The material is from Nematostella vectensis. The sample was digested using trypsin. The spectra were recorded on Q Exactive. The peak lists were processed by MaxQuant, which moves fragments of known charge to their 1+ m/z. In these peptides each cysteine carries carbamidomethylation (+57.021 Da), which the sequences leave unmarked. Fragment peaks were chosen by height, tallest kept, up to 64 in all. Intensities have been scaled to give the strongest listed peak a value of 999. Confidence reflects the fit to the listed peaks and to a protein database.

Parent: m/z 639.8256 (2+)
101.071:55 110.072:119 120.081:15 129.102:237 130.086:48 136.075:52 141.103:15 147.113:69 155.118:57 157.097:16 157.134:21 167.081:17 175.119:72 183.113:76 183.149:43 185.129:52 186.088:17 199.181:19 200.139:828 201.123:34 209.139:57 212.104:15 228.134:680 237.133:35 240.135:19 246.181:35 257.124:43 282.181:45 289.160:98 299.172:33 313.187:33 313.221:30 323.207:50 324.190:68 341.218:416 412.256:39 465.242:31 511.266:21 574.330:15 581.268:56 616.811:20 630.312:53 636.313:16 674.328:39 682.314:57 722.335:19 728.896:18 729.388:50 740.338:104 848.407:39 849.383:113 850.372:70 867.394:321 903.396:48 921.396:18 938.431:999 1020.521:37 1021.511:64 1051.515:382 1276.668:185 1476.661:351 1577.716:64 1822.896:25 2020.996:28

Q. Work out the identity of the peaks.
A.
ion	m/z
y1 +R	175.12
y2 +N	289.16
y4 +YE	581.27
y5 +T	682.31
y7 +QG	867.39
y8 +A	938.43
y9 +I	1051.52
b2 +NL	228.13
b3 +I	341.22
b4 +A	412.26
y7-H2O	849.38
y7-NH3	850.37
b3-H2O	323.21
b3-NH3	324.19
a2	200.14
a3	313.22
int. IA-CO	157.13
int. IA	185.13
int. QG	186.09
int. AQG	257.12
int. IAQ	313.19
Imm-Q	101.07
Imm-Y	136.08

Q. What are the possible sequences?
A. NLIAQGTYENR (99%)

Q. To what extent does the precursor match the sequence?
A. The computed m/z is 639.8255; the error is therefore +0.2 ppm.

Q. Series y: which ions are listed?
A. y1, y2, y4, y5, y7, y8 and y9.